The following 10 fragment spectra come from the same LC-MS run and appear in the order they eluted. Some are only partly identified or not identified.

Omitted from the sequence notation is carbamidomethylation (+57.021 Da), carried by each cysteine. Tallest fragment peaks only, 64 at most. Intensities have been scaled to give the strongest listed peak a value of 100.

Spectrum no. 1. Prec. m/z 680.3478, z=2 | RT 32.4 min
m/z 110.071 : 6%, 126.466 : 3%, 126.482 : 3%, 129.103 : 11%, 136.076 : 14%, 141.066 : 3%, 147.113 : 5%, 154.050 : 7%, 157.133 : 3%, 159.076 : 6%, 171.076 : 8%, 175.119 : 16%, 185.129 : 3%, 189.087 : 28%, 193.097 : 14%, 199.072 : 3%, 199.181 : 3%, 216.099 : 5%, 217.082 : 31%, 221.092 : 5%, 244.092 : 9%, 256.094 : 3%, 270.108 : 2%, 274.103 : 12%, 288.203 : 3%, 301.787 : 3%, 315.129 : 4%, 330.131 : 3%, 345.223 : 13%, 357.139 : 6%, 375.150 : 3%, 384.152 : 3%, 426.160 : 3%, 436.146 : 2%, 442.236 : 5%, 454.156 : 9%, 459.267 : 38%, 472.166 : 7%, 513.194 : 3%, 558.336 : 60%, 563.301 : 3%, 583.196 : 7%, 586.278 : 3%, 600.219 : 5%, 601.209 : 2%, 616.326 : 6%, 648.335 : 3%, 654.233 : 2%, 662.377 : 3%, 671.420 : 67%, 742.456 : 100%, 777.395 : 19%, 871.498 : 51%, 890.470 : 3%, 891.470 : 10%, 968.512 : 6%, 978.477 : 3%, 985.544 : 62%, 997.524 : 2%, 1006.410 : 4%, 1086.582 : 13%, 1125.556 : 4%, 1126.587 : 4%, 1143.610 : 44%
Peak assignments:
* 742.456 = y7+
* 671.420 = y6+
* 985.544 = y9+
* 558.336 = y5+
* 871.498 = y8+
* 1143.610 = y11+
* 459.267 = y4+
* 217.082 = b2+
* 189.087 = a2+
* 175.119 = y1+
* 345.223 = y3+
* 1086.582 = y10+
* 274.103 = b3+
* 244.092 = int. NE
* 472.166 = b5-NH3+
* 159.076 = int. GT
* 357.139 = b4-H2O+
* 968.512 = y9-NH3+
* 442.236 = y4-NH3+
* 216.099 = int. TN
* 315.129 = int. NEA
* 1126.587 = y11-NH3+
* 563.301 = y11-H2O++
* 141.066 = int. GT-H2O
* 288.203 = y2+
* 199.072 = b2-H2O+
* 375.150 = b4+
* 185.129 = int. AL
* 157.133 = int. AL-CO
* 256.094 = b3-H2O+
* 601.209 = b6-NH3+
Plausible peptides:
1. SEGTNEALVNGIR	confident, 99%
Elemental formula: C55H94N18O22
Calculated monoisotopic mass: 1358.6790 Da
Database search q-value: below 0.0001
Source protein: Pyridoxamine 5'-phosphate oxidase N-terminal domain-containing protein (SMACR_01281, A0A8S8ZZQ0)

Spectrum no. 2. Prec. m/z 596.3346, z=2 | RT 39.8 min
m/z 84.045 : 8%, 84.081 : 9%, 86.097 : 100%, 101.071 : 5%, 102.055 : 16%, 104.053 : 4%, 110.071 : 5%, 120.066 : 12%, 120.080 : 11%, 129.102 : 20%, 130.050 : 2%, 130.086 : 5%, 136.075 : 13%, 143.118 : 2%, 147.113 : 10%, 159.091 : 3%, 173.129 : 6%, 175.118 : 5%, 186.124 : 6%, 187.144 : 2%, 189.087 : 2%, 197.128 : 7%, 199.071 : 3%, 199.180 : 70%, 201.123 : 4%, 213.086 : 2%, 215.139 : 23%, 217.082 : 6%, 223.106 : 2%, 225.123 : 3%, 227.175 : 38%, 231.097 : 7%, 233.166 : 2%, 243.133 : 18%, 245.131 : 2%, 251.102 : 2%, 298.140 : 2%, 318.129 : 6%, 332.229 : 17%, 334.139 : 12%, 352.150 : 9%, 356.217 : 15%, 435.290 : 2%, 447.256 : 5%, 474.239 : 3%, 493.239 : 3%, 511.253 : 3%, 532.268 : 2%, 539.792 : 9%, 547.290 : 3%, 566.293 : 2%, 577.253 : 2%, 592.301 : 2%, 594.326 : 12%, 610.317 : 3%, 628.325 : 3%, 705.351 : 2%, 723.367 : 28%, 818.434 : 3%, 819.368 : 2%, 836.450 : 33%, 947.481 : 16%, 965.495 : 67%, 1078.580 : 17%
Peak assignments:
* 86.097 = immonium L/I
* 199.180 = a2+
* 965.495 = y8+
* 227.175 = b2+
* 836.450 = y7+
* 723.367 = y6+
* 215.139 = int. LE-CO
* 129.102 = y1-H2O+
* 243.133 = int. LE
* 332.229 = y3+
* 1078.580 = y9+
* 947.481 = y8-H2O+
* 102.055 = immonium E
* 356.217 = b3+
* 594.326 = y5+
* 120.080 = immonium F
* 147.113 = y1+
* 84.081 = immonium K-NH3
* 539.792 = y9++
* 84.045 = immonium E-H2O
* 186.124 = int. GK
* 447.256 = y4+
* 130.086 = y1-NH3+
* 225.123 = int. LE-H2O
* 818.434 = y7-H2O+
* 705.351 = y6-H2O+
Plausible peptides:
1. ILEIEFDGKK	confident, 99%
Elemental formula: C55H90N12O17
Calculated monoisotopic mass: 1190.6547 Da
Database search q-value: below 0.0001
Source protein: V-type proton ATPase catalytic subunit A (SMACR_07533, A0A8S8ZUJ3)

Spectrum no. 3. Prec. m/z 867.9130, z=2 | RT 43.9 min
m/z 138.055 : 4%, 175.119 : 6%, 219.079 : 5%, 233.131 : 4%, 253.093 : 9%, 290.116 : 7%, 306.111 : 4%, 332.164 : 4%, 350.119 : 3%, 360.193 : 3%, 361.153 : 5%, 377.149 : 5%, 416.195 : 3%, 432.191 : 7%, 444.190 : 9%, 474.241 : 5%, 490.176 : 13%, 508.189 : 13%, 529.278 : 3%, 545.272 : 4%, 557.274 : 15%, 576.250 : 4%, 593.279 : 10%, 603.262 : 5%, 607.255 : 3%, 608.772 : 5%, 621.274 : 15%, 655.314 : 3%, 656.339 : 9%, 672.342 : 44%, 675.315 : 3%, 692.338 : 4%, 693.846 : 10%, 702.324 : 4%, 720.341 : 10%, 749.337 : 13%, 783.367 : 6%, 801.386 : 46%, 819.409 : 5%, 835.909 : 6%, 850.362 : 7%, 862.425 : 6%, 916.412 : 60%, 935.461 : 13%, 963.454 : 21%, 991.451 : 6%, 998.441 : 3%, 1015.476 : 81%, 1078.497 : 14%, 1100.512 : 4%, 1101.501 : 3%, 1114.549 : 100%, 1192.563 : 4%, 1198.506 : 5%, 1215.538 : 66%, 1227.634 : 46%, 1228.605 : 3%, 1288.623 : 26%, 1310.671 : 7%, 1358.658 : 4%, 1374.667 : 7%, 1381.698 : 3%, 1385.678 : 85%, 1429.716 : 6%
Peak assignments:
* 1114.549 = y10+
* 1015.476 = y9+
* 916.412 = y8+
* 801.386 = y7+
* 1227.634 = y11+
* 672.342 = y6+
* 557.274 = y5-H2O+
* 621.274 = b6+
* 508.189 = b5+
* 490.176 = b5-H2O+
* 720.341 = b7+
* 593.279 = a6+
* 444.190 = b5-CH4SO+
* 656.339 = b7-CH4SO+
* 1374.667 = y12+
* 290.116 = b3+
* 1310.671 = y12-CH4SO+
* 783.367 = y7-H2O+
* 835.909 = parent-CH4SO++
* 175.119 = y1+
* 603.262 = b6-H2O+
* 219.079 = int. AM(+15.99)
* 474.241 = y4+
* 361.153 = b4+
* 819.409 = b8+
* 702.324 = b7-H2O+
* 332.164 = int. AM(+15.99)I
* 360.193 = int. M(+15.99)IV
* 350.119 = int. MAM(+15.99)
* 655.314 = y6-NH3+
* 1381.698 = y13-CH4SO+
Plausible peptides:
1. TGMAM(+15.99)IVVDEPTGQNR	likely, 65%
2. TGM(+15.99)AMIVVDEPTGQNR	unlikely, 35%
Localization is not certain.
Source protein: Ribokinase (SMACR_01807, A0A8S9A899)

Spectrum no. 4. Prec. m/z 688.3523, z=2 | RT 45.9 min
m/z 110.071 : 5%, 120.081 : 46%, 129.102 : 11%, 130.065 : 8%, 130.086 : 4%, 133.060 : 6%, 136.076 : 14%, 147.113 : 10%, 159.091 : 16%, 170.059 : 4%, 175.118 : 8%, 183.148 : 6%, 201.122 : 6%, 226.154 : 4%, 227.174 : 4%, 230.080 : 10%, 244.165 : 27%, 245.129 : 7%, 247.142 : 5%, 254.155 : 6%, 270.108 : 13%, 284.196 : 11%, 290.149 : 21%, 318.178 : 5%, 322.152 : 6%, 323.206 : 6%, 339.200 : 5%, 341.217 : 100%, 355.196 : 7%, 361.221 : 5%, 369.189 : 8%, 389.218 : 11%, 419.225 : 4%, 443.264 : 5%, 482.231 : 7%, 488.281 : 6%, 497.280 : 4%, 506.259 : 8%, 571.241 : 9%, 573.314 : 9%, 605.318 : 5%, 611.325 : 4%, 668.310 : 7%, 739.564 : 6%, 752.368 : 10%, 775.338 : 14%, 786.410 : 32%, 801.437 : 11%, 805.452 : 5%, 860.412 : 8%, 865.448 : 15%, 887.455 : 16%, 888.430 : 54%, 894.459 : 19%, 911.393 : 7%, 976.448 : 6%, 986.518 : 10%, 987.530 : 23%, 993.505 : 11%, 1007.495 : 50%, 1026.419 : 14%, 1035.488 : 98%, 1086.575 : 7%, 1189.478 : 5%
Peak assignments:
* 341.217 = y3+
* 1035.488 = b9+
* 888.430 = b8+
* 1007.495 = a9+
* 120.081 = immonium F
* 244.165 = y2+
* 775.338 = b7+
* 129.102 = y1-H2O+
* 147.113 = y1+
* 571.241 = b5+
* 369.189 = b3+
* 245.129 = int. FP
* 323.206 = y3-H2O+
* 488.281 = y4+
* 805.452 = y7+
* 318.178 = int. FGL
* 130.086 = y1-NH3+
* 226.154 = y2-H2O+
Plausible peptides:
1. RPDSDFGLFPPK	confident, 99%
Elemental formula: C64H94N16O18
Calculated monoisotopic mass: 1374.6932 Da
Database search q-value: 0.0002
Source protein: Calcium-transporting ATPase (SMACR_03383, A0A8S8ZPZ8)

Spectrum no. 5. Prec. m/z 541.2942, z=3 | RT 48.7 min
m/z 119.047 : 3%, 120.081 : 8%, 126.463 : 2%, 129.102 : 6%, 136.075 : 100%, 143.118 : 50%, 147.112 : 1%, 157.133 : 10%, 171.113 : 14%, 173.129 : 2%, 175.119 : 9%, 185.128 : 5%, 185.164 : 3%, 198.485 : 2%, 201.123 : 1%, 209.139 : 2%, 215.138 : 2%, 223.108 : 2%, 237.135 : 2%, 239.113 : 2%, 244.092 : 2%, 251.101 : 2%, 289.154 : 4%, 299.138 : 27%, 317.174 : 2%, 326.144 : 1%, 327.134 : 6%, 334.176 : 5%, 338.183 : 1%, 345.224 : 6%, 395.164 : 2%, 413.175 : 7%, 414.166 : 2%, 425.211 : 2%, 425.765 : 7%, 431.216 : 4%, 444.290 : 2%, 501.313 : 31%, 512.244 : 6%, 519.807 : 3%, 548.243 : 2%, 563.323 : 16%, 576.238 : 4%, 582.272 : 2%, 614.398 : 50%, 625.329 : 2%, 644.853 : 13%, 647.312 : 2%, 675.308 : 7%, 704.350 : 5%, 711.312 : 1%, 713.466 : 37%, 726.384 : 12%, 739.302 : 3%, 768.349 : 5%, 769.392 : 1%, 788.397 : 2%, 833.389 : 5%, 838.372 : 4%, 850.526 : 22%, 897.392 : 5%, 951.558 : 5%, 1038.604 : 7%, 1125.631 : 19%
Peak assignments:
* 136.075 = immonium Y
* 143.118 = a2+
* 614.398 = y6+
* 713.466 = y7+
* 501.313 = y5+
* 299.138 = int. YY-CO
* 850.526 = y8+
* 1125.631 = y11+
* 563.323 = y11++
* 171.113 = b2+
* 644.853 = y12++
* 726.384 = y13++
* 175.119 = y1+
* 1038.604 = y10+
* 425.765 = y8++
* 413.175 = int. SSTH
* 345.224 = y3+
* 327.134 = int. YY
* 334.176 = b3+
* 519.807 = y10++
* 223.108 = int. YS-CO
* 251.101 = int. YS
* 444.290 = y4+
* 414.166 = int. YYS
* 425.211 = int. STHV
* 237.135 = int. HV
* 209.139 = int. HV-CO
* 239.113 = int. TH
* 338.183 = int. THV
* 326.144 = int. STH
Plausible peptides:
1. GLYYSSTHVIGVGLR	confident, 99%
Elemental formula: C74H116N20O21
Calculated monoisotopic mass: 1620.8624 Da
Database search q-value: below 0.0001
Source protein: Amine oxidase domain-containing protein (SMACR_02507, A0A8S8ZV60)

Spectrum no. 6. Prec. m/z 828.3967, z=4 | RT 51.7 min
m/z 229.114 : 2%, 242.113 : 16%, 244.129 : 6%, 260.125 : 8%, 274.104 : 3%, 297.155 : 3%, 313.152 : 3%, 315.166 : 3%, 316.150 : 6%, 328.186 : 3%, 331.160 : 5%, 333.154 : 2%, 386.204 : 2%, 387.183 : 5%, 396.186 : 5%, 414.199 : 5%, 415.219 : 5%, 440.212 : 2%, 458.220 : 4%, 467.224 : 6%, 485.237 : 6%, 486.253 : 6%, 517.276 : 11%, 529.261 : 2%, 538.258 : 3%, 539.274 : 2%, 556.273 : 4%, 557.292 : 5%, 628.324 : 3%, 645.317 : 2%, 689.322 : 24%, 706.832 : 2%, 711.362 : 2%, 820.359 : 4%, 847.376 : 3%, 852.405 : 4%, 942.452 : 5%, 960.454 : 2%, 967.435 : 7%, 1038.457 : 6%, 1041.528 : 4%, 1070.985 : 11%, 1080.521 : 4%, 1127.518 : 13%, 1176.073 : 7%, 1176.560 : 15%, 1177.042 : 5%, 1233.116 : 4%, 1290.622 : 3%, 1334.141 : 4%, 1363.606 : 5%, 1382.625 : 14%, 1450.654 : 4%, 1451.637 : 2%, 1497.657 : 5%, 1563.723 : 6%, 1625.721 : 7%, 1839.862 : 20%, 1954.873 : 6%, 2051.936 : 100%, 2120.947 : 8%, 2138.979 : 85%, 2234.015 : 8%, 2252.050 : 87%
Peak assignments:
* 2051.936 = y18+
* 2252.050 = y20+
* 2138.979 = y19+
* 689.322 = y6+
* 1839.862 = y16+
* 242.113 = b3-H2O+
* 1176.560 = y10-H2O+
* 1382.625 = y12+
* 517.276 = y4+
* 2234.015 = y20-H2O+
* 2120.947 = y19-H2O+
* 260.125 = b3+
* 1176.073 = y21++
* 1625.721 = y14+
* 485.237 = b6-H2O+
* 1954.873 = y17+
* 1038.457 = y9+
* 244.129 = int. TAA
* 316.150 = int. SDL
* 414.199 = b5-H2O+
* 331.160 = b4+
* 942.452 = b11-H2O+
* 1497.657 = y13+
* 415.219 = int. SDLV
* 556.273 = b7-H2O+
* 458.220 = int. DTLQ
* 1041.528 = b12-H2O+
* 313.152 = b4-H2O+
* 847.376 = b10+
* 274.104 = int. ASD
* 328.186 = int. DLV
* 315.166 = int. AATA
* 960.454 = b11+
* 645.317 = b8+
Plausible peptides:
1. STAATAAASDLVISPDTLQDTSRPHDGDVNER	confident, 99%
Elemental formula: C135H220N42O55
Calculated monoisotopic mass: 3309.5709 Da
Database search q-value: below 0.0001
Source protein: Pep3/Vps18/deep orange domain-containing protein (SMACR_05357, A0A8S8ZDY3)

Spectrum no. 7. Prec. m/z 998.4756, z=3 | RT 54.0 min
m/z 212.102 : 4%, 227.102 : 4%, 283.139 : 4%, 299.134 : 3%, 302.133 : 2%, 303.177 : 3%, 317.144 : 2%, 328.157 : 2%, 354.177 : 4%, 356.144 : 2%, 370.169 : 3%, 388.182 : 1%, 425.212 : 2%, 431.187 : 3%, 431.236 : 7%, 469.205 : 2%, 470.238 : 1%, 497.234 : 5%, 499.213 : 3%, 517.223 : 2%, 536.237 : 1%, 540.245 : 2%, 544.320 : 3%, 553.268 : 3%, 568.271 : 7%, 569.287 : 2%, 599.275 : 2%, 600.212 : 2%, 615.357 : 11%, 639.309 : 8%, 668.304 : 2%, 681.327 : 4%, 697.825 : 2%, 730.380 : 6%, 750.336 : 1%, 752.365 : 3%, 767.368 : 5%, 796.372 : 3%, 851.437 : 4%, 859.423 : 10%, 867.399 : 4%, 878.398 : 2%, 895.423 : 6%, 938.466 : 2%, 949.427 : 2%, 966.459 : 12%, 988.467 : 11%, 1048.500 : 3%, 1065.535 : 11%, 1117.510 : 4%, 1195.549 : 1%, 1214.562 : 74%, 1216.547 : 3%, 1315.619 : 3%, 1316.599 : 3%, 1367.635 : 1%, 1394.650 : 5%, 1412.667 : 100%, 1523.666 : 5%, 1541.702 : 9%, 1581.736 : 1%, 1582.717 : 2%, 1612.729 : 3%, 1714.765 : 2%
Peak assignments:
* 1412.667 = y12+
* 1214.562 = y10+
* 966.459 = b10+
* 988.467 = y8+
* 615.357 = y5+
* 1065.535 = b11+
* 859.423 = y7+
* 1541.702 = y13+
* 639.309 = b7+
* 568.271 = b6+
* 431.236 = y3+
* 895.423 = b9+
* 730.380 = y6+
* 497.234 = b5+
* 1394.650 = y12-H2O+
* 767.368 = b8+
* 212.102 = int. PN
* 1117.510 = y9+
* 227.102 = int. EP
* 283.139 = int. PNA
* 354.177 = int. PNAA
* 303.177 = y2+
* 544.320 = y4+
* 1315.619 = y11+
* 299.134 = int. SQT-H2O
* 1048.500 = b11-NH3+
* 553.268 = int. PNAAAQ
* 1612.729 = y14+
* 425.212 = int. PNAAA
* 938.466 = a10+
* 949.427 = b10-NH3+
* 356.144 = int. PEE
* 600.212 = int. PEEED
* 302.133 = int. TAE
* 317.144 = int. SQT
* 599.275 = y10-NH3++
* 697.825 = y12-H2O++
* 878.398 = b9-NH3+
* 1581.736 = b16+
* 750.336 = b8-NH3+
* 388.182 = int. SQTA
Plausible peptides:
1. VDPNAAAQQAVSQTAEPTPEEEDALQQR	confident, 99%
Elemental formula: C123H197N37O50
Calculated monoisotopic mass: 2992.4010 Da
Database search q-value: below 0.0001
Source protein: Vacuolar protein-sorting-associated protein 46 (SMACR_06857, A0A8S8ZNF4)

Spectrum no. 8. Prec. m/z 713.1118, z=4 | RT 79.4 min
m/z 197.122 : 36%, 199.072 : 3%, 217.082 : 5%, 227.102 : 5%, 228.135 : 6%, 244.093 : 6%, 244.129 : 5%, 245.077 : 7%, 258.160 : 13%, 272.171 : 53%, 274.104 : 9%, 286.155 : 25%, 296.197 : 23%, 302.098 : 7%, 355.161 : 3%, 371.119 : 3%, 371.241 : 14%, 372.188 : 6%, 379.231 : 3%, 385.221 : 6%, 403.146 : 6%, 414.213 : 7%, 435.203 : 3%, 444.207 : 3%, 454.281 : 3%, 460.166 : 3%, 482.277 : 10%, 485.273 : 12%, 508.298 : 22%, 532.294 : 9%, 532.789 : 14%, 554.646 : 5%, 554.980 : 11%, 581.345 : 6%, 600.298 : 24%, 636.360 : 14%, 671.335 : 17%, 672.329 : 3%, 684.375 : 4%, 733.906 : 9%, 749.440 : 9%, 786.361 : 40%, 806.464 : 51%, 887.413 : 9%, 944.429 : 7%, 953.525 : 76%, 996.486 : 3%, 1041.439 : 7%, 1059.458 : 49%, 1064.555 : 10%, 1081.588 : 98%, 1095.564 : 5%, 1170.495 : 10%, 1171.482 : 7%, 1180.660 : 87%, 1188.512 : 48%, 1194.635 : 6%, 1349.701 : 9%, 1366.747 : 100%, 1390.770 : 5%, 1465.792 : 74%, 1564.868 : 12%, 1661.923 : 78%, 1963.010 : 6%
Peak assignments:
* 1366.747 = y11+
* 1081.588 = y9+
* 1180.660 = y10+
* 1661.923 = y14+
* 953.525 = y8+
* 1465.792 = y12+
* 272.171 = y2+
* 806.464 = y7+
* 1059.458 = b10+
* 1188.512 = b11+
* 786.361 = b7+
* 286.155 = int. VW
* 600.298 = b5+
* 296.197 = int. PVV
* 508.298 = y4+
* 671.335 = b6+
* 371.241 = y3+
* 636.360 = y5+
* 532.789 = y9-NH3++
* 258.160 = int. VW-CO
* 1564.868 = y13+
* 485.273 = b4+
* 482.277 = int. PVVW
* 1170.495 = b11-H2O+
* 1064.555 = y9-NH3+
* 1349.701 = y11-NH3+
* 274.104 = int. DTG
* 887.413 = b8+
* 749.440 = y6+
* 414.213 = int. WVQ
* 1171.482 = b11-NH3+
* 944.429 = b9+
* 302.098 = int. DAD
* 245.077 = int. DE
* 1041.439 = b10-H2O+
* 228.135 = int. VQ
* 1963.010 = y17+
* 385.221 = int. VVW
* 244.093 = int. DQ
* 403.146 = int. DADT
* 581.345 = int. PVVWV
* 372.188 = b3+
* 554.646 = y14+++
* 217.082 = int. DT
* 244.129 = b2+
* 227.102 = b2-NH3+
* 435.203 = b8-H2O++
* 444.207 = b8++
* 199.072 = int. DT-H2O
* 355.161 = b3-NH3+
Plausible peptides:
1. KDQLDADTGDEPVVWVQFGLQHVPR	confident, 99%
Elemental formula: C127H193N35O40
Calculated monoisotopic mass: 2848.4144 Da
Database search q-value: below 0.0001
Source protein: Amine oxidase (SMACR_08598, A0A8S8ZVK4)

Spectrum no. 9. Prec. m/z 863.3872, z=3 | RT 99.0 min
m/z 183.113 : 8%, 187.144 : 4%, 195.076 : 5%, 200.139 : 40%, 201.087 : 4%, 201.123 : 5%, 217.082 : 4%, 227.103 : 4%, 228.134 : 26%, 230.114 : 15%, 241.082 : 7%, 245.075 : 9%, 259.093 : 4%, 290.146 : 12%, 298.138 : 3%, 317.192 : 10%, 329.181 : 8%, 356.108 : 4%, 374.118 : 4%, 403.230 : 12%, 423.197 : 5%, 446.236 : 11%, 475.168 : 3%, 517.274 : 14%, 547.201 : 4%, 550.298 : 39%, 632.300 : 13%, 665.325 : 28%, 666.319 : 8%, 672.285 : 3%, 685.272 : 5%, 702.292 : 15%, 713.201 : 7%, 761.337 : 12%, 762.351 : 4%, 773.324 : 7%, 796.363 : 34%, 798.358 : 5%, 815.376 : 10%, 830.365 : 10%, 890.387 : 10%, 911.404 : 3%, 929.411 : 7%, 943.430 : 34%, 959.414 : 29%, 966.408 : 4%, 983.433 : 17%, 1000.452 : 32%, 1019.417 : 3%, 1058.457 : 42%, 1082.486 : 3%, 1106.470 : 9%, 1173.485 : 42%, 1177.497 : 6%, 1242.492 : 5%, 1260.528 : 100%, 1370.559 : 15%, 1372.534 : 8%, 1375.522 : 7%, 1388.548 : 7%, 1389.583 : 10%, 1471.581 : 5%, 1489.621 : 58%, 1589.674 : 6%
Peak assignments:
* 1489.621 = y12+
* 1058.457 = y8+
* 1173.485 = y9+
* 200.139 = a2+
* 550.298 = y4+
* 796.363 = y6+
* 943.430 = y7+
* 1000.452 = b9+
* 665.325 = y5+
* 228.134 = b2+
* 983.433 = b9-NH3+
* 1370.559 = y11-H2O+
* 230.114 = int. TQ
* 702.292 = b6+
* 403.230 = y3+
* 290.146 = y2+
* 815.376 = b7+
* 830.365 = y14++
* 245.075 = int. DE
* 183.113 = int. VT-H2O
* 329.181 = b3+
* 241.082 = int. EE-H2O
* 929.411 = b8+
* 685.272 = b6-NH3+
* 201.123 = int. VT
* 374.118 = int. DEE
* 356.108 = int. DEE-H2O
* 259.093 = int. EE
* 217.082 = int. TD
* 911.404 = b8-H2O+
* 475.168 = int. TDEE
Plausible peptides:
1. NLTDEELNAVTQSDDFMDFLDR	confident, 99%
Elemental formula: C109H166N28O43S
Calculated monoisotopic mass: 2587.1384 Da
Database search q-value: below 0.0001
Source protein: Cytoplasmic dynein 1 intermediate chain 2 (SMACR_04637, A0A8S9A4H4)

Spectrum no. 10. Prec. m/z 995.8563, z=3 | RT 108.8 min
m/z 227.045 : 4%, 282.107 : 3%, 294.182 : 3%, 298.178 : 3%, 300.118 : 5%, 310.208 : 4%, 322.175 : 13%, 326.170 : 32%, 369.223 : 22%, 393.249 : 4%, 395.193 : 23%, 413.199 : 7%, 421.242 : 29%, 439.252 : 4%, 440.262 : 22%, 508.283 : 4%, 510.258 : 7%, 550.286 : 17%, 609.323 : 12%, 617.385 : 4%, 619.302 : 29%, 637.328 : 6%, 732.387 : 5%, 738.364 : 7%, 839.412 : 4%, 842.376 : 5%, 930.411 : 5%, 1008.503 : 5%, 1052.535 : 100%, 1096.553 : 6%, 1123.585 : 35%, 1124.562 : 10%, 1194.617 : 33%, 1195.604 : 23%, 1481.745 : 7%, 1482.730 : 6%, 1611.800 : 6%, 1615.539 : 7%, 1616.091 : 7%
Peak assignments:
* 1052.535 = y10+
* 1123.585 = y11+
* 1194.617 = y12+
* 326.170 = int. PVE
* 421.242 = b4-NH3+
* 440.262 = y4+
* 369.223 = y3+
* 550.286 = b5-NH3+
* 322.175 = b3-NH3+
* 609.323 = int. PSDPIV
* 1481.745 = y15+
* 510.258 = int. PSDPI
* 413.199 = y8-NH3++
* 637.328 = b6-NH3+
* 300.118 = int. PSD
* 732.387 = y15-H2O++
* 439.252 = int. LPVE
* 298.178 = int. SLP
* 282.107 = int. PSD-H2O
Plausible peptides:
1. QLPVESLPSDPIVETSVAAPISEADAPPR	possible, 60%

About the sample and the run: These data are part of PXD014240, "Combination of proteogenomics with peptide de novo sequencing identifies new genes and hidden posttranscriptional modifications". The sample was obtained from Sordaria macrospora. Recorded for this sample: strain: R19027 (wild type); genotype: wild type; genome: PRJNA391581; material: mycelium; time: 7 days; medium: BMM liquid medium; method: trypsin digestion, pH 8. Digestion protease: trypsin.